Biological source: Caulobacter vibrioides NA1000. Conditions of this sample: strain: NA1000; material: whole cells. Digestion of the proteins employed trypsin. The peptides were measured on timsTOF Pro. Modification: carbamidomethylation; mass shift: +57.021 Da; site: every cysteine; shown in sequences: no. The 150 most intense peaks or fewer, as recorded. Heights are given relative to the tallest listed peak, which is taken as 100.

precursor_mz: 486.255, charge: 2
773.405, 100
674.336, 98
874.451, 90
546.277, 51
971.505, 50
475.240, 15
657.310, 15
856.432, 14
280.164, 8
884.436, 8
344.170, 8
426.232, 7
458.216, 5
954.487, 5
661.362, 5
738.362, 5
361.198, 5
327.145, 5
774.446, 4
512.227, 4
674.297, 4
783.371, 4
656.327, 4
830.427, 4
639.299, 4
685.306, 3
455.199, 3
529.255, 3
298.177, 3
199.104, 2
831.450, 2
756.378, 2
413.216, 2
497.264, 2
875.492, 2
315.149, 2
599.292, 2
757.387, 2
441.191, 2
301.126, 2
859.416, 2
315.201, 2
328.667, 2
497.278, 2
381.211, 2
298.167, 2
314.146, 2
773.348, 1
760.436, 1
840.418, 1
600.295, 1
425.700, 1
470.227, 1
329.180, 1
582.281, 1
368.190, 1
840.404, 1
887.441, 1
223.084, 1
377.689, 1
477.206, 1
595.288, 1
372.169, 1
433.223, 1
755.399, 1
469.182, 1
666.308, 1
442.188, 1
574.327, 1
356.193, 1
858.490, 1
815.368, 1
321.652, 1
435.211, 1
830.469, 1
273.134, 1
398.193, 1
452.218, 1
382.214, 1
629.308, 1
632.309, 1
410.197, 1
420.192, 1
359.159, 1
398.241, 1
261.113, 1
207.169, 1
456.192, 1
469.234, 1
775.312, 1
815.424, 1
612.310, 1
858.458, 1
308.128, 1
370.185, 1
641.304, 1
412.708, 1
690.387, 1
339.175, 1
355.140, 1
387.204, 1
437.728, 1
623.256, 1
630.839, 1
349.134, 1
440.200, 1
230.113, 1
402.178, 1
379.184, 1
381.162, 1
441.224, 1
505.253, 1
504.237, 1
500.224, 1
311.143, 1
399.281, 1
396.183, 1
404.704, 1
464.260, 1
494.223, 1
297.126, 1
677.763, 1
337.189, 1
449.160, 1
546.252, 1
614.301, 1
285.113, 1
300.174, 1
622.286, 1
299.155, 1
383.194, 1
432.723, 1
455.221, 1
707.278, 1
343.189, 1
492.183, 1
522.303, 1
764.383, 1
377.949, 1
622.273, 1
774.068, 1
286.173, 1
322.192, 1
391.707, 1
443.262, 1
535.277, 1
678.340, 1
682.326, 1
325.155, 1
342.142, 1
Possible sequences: {"PTVQANWR": "99%"}
Matched intensity: 75%; Cleavages seen: 6 of 7; Organism: Caulobacter vibrioides; Observed mass: 970.495 Da; Termini: one end was not made by the enzyme; Residues the ladder does not order: W7-R8
Identified fragments:
mz,ion
280.164,b3-18
298.177,b3
314.146,int(QAN)
329.180,int(TVQ)
343.189,y2-18
344.170,y2-17
361.198,y2
372.169,int(ANW)
387.204,y6^2
398.241,a4
413.216,int(VQAN)
426.232,b4
437.728,y7^2
458.216,y3-17
475.240,y3
497.264,b5
500.224,int(QANW)
529.255,y4-17
546.277,y4
657.310,y5-17
674.336,y5
756.378,y6-17
757.387,y6-17 iso1
773.405,y6
856.432,y7-18
874.451,y7
971.505,precursor